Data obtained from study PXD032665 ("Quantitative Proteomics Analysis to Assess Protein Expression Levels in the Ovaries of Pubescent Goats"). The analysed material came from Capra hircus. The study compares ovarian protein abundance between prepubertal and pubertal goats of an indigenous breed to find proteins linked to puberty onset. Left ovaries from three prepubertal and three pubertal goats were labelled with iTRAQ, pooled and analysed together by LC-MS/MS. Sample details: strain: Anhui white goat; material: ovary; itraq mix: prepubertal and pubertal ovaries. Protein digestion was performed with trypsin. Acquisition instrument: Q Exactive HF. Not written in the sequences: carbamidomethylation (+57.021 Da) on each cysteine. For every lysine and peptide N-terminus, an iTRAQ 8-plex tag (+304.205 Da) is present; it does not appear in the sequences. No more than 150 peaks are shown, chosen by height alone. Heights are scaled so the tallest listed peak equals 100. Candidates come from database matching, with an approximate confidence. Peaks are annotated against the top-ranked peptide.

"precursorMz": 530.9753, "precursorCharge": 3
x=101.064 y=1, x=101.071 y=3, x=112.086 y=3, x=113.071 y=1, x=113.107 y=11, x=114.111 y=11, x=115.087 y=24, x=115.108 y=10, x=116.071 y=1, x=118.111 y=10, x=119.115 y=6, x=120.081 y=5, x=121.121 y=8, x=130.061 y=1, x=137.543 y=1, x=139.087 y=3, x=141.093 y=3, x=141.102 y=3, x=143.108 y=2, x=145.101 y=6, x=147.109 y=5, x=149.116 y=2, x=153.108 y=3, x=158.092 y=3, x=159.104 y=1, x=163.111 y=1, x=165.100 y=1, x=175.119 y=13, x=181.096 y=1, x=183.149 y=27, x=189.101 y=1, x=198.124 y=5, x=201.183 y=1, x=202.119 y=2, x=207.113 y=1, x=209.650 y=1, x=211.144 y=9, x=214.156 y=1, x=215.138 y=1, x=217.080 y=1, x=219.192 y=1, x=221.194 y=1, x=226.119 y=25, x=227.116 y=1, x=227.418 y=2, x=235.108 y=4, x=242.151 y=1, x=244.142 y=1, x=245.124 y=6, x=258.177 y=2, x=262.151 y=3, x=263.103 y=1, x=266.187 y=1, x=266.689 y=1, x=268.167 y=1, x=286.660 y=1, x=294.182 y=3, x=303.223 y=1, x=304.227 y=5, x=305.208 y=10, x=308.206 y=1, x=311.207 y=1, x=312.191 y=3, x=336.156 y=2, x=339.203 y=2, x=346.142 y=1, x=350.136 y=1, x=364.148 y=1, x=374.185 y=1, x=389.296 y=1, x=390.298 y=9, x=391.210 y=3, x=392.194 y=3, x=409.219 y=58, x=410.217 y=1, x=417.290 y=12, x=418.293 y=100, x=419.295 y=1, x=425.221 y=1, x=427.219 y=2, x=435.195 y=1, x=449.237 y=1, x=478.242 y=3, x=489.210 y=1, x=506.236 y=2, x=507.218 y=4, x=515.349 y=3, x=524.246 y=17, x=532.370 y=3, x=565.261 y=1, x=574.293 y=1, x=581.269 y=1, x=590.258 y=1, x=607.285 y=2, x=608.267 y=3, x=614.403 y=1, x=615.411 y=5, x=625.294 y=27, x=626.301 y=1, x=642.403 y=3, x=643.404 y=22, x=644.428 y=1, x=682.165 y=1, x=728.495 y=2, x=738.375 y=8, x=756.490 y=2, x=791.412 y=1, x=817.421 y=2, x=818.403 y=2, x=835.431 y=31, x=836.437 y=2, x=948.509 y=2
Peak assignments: {"175.119": "y1", "262.151": "y2", "409.219": "y3", "524.246": "y4", "625.294": "y5", "738.375": "y6", "835.431": "y7", "948.509": "y8", "418.293": "b1", "515.349": "b2", "643.404": "b3", "756.490": "b4", "158.092": "y1-NH3", "244.142": "y2-H2O", "245.124": "y2-NH3", "391.210": "y3-H2O", "392.194": "y3-NH3", "506.236": "y4-H2O", "507.218": "y4-NH3", "607.285": "y5-H2O", "608.267": "y5-NH3", "817.421": "y7-H2O", "818.403": "y7-NH3", "390.298": "a1", "615.411": "a3", "728.495": "a4", "183.149": "int. LP-CO", "198.124": "int. PQ-CO", "207.113": "int. FS-CO", "211.144": "int. LP", "214.156": "int. QL-CO", "215.138": "int. IT", "217.080": "int. TN[+0.9840]", "226.119": "int. PQ", "235.108": "int. FS", "242.151": "int. QL", "263.103": "int. N[+0.9840]F", "294.182": "int. PIT-H2O", "312.191": "int. PIT", "339.203": "int. PQL", "346.142": "int. TN[+0.9840]F-H2O", "350.136": "int. N[+0.9840]FS", "364.148": "int. TN[+0.9840]F", "427.219": "int. PITN[+0.9840]", "101.071": "Imm-Q", "112.086": "Imm-R-NH3", "113.107": "reporter ion", "114.111": "reporter ion", "115.108": "reporter ion", "118.111": "reporter ion", "119.115": "reporter ion", "121.121": "reporter ion", "419.295": "b1 M+1", "626.301": "y5 M+1", "836.437": "y7 M+1"}
Suggested sequence: LPQLPITN[+0.9840]FSR, 99%
Monoisotopic mass: 1589.9084 Da
Precursor error: -2.7 ppm
Intensity explained: 79%
Cleavages seen: 10 of 10
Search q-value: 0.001
Species: Capra hircus
Precursor neutral mass: 1589.904 Da
Stretches of unproven order: none